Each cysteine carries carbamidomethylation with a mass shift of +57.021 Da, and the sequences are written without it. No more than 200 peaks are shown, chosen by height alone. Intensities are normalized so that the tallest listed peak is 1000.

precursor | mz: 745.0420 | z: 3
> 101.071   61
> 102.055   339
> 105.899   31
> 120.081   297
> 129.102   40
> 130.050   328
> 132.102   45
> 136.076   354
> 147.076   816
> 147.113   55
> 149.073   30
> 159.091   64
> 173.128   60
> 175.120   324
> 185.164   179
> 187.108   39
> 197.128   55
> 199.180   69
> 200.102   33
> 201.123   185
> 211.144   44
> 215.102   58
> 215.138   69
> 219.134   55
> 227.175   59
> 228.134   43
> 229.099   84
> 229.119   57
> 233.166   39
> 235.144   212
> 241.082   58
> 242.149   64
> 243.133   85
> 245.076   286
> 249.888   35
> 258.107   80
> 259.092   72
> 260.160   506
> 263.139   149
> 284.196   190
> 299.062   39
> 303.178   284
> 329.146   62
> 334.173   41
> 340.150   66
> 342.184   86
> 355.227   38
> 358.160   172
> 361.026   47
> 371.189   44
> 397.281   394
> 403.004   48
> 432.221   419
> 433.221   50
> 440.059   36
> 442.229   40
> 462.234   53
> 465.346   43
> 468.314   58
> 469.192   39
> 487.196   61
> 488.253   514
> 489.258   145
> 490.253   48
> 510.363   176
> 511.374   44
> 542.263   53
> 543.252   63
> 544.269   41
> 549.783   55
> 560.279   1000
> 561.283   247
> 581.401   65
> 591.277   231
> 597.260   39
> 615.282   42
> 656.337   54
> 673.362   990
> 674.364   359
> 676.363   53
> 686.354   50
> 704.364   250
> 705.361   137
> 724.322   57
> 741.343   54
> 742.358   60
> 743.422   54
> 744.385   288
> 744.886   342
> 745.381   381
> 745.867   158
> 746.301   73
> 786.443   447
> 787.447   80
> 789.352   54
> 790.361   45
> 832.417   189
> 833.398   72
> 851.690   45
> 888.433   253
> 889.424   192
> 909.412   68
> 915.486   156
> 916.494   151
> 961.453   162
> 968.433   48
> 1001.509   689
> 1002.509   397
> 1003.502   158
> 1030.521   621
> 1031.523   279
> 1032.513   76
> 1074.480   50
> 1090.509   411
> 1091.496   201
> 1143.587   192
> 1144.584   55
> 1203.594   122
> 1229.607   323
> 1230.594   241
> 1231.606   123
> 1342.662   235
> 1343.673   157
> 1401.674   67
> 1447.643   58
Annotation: 175.12 y1 | 303.18 y2 | 432.22 y3 | 560.28 y4 | 673.36 y5 | 786.44 y6 | 915.49 y7 | 1030.52 y8 | 1143.59 y9 | 1401.67 y11 | 263.14 b2 | 334.17 b3 | 462.23 b4 | 591.28 b5 | 704.36 b6 | 832.42 b7 | 961.45 b8 | 1090.51 b9 | 1203.59 b10 | 1447.64 b12 | 542.26 y4-H2O | 543.25 y4-NH3 | 656.34 y5-NH3 | 686.35 b6-H2O | 235.14 a2 | 676.36 a6 | 199.18 int LL-CO | 200.10 int AQ | 201.12 int ID-CO | 215.14 int EI-CO | 227.18 int LL | 229.12 int ID | 241.08 int EE-H2O | 242.15 int IQ | 243.13 int EI | 245.08 int DE | 258.11 int QE | 259.09 int EE | 329.15 int AQE | 340.15 int EID-H2O | 358.16 int EID | 371.19 int QEI | 442.23 int AQEI | 101.07 immonium Q | 102.06 immonium E | 136.08 immonium Y | 433.22 y3 13C | 561.28 y4 13C | 674.36 y5 13C | 705.36 b6 13C | 787.45 y6 13C | 916.49 y7 13C | 1031.52 y8 13C | 1144.58 y9 13C
Putative peptide: YVAQEIQEEIDELLQEQR (high, 99%)
Mods: none
Formula: C96H153N25O36
Calculated mass: 2232.0910 Da
Mass error: +5.9 ppm
Share of listed intensity explained: 51%
Bond coverage: 16 of 17
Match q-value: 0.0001
Protein: Amyloid beta precursor like protein 2 (APLP2, Q06481)
Protein's organism: Homo sapiens
Termini: one end was not made by the enzyme
Residues the ladder does not order: Y1-V2

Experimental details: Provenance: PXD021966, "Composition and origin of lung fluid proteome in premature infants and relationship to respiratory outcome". Sample species: Homo sapiens. Recorded for this sample: material: tracheal aspirate; clinical group: intubated premature infant with lung injury. Digestion protease: trypsin. The spectra come from Q Exactive, and fragmentation was by HCD.